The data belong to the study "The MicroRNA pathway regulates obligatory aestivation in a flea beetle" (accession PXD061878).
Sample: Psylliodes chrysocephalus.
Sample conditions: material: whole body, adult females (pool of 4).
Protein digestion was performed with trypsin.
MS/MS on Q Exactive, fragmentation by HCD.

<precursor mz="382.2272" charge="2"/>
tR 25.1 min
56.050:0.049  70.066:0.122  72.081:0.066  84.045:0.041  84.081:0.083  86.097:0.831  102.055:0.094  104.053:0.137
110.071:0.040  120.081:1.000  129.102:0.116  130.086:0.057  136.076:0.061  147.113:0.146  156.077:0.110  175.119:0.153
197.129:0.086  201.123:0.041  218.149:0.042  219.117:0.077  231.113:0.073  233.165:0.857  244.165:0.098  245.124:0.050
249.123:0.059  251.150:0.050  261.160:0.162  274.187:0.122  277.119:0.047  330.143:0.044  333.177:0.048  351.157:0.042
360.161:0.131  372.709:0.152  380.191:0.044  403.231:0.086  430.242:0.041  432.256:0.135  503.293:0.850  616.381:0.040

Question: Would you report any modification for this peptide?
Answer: No modification to report.

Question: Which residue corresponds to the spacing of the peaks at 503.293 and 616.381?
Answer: The separation is 113.088, consistent with leucine or isoleucine (L/I) at residue mass 113.084.

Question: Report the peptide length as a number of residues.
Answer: Residues: 7.

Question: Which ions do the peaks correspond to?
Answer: imm L/I 86.097, imm F 120.081, y1 175.119, internal IS 201.123, a2 233.165, y2-NH3 245.124, b2 261.160, y4 432.256, y5 503.293, y6 616.381

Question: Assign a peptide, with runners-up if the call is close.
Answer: FIAGISR
Estimated confidence: good, 90%

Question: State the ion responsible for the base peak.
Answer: The peak at m/z 120.081 is assigned to imm F, which represents the immonium ion of phenylalanine.

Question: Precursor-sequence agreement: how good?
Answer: The expected m/z is 382.2267, making the error +1.3 ppm.

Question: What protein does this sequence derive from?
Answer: SMP-30/Gluconolactonase/LRE-like region domain-containing protein (PSYICH_LOCUS5848, A0A9P0GCT3), residues 11 to 17.